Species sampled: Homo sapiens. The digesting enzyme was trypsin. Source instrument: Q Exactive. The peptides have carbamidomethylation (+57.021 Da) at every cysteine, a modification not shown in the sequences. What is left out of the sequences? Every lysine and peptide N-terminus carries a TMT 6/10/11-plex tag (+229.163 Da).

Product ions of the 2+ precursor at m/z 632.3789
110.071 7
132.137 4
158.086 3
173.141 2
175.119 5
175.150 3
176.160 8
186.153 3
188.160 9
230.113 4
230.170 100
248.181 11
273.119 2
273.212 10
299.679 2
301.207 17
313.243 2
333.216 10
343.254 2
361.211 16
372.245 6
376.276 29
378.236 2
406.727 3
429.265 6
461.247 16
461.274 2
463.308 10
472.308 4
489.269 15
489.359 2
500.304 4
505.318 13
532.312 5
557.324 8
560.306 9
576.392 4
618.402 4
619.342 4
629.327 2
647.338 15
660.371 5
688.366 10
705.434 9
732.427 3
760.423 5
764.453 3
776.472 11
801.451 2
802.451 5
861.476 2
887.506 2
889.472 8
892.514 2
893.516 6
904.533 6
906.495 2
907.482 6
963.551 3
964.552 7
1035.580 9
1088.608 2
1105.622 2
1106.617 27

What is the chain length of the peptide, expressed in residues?
9 residues in total.

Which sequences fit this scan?
AAGAGMISK
How sure: 99%

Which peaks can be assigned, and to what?
tag ion = 230.170, a1 = 273.212, b1 = 301.207, b2 = 372.245, y1 = 376.276, b3 = 429.265, y2 = 463.308, a4 = 472.308, b4 = 500.304, b5 = 557.324, y3 = 576.392, a6 = 660.371, b6 = 688.366, y5 = 764.453, b7 = 801.451, y7 = 892.514, y8 = 963.551